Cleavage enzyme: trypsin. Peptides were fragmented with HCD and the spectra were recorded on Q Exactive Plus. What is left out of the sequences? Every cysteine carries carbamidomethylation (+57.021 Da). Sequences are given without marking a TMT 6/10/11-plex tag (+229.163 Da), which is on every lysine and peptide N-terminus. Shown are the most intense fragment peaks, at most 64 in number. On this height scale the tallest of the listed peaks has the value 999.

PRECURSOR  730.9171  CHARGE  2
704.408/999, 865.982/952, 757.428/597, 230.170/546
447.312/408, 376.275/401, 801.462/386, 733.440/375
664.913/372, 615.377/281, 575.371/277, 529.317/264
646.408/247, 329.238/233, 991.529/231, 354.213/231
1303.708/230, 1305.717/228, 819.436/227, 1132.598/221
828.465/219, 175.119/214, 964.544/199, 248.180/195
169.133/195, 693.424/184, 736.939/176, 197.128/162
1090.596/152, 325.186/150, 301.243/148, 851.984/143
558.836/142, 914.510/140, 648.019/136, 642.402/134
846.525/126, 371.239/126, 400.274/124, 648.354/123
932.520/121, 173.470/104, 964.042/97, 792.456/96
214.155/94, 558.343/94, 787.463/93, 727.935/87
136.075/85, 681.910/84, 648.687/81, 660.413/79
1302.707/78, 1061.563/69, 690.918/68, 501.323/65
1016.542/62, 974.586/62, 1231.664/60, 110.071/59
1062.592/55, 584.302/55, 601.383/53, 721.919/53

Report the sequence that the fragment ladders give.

The precursor's neutral mass is 1459.820 Da, given m/z 730.9171 and charge 2+.

y ladder (C-terminus first), start = water + proton (19.018):
y1 175.119: +156.101 = R
y3 371.239: +196.120 = a mass that would fit P + V
y 704.408: +333.169 = a gap that this step does not resolve
y 819.436: +115.028 = a mass that would fit D
y 932.520: +113.084 = L/I
y 1061.563: +129.043 = E
y 1132.598: +71.035 = A
Step from the final y ion to the whole peptide (MH+): 328.23 = V with the terminal +229.16

Reading from the N-terminal end, the b series starts at a proton (1.007):
b1 329.238: +328.231 = V with the terminal +229.16
b2 400.274: +71.036 = A
b3 529.317: +129.043 = E
b4 642.402: +113.085 = L/I
b5 757.428: +115.026 = a mass that would fit D
b6 828.465: +71.037 = A
b7 991.529: +163.064 = Y
b8 1090.596: +99.067 = V
MH+ less water exceeds the last b ion by 352.22, corresponding to a gap that this step does not resolve

Together the steps give VAEL{115.026}AYV{196.120}R, with each open stretch written as its mass. L stands for leucine or isoleucine, which have the same mass.

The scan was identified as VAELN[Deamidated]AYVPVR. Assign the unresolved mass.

115.026: N[Deamidated], 115.027 by calculation
196.120: PV, 196.121 by calculation
Its calculated mass is 1459.824 Da, and the precursor gives 1459.820.

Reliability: very strong
Fragment annotation: y1 +R (175.119); y3 +PV (371.239); y6 +AYV (704.408); y7 +N[Deamidated] (819.436); y8 +L (932.520); y9 +E (1061.563); y10 +A (1132.598); b1 +V (329.238); b2 +A (400.274); b3 +E (529.317); b4 +L (642.402); b5 +N[Deamidated] (757.428); b6 +A (828.465); b7 +Y (991.529); b8 +V (1090.596); y3-NH3 (354.213); a1 (301.243); a3 (501.323); p-H2O²⁺ (721.919); imm. Y (136.075); tag ion (230.170)